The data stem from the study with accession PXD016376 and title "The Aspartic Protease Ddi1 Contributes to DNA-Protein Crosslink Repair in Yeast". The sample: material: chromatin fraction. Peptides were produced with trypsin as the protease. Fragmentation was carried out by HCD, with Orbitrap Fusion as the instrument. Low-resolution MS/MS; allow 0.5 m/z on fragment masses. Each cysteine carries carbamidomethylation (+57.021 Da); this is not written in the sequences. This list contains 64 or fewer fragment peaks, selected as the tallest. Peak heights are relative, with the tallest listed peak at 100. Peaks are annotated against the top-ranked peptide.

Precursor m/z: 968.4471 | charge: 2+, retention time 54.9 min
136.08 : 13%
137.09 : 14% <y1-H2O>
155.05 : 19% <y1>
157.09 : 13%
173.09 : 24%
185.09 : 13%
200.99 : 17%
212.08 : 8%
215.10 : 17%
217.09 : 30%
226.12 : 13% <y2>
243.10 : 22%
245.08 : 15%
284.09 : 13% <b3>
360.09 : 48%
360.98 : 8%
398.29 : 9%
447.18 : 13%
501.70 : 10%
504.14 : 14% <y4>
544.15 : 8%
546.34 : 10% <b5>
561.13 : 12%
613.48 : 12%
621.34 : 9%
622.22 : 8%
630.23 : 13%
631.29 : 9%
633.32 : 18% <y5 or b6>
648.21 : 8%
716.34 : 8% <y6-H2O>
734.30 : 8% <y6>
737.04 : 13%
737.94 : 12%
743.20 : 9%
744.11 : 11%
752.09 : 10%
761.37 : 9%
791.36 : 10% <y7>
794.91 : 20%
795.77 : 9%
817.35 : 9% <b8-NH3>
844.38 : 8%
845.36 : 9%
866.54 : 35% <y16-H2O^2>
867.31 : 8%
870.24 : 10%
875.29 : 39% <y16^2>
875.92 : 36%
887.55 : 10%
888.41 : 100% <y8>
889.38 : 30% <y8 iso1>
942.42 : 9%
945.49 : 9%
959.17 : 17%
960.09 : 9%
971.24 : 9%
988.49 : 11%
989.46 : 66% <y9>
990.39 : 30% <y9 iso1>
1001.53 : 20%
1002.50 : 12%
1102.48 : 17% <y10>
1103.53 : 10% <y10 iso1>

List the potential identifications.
{"GEPFDSNSITPGTEFMAK(+8.01)": 0.99}

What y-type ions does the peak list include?
y1, y2, y4, y6, y7, y8, y9, y10 and y16.

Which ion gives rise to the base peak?
Ion: y8. m/z: 888.41. Corresponds to the last 8 residues (PGTEFMAK), charge 1+.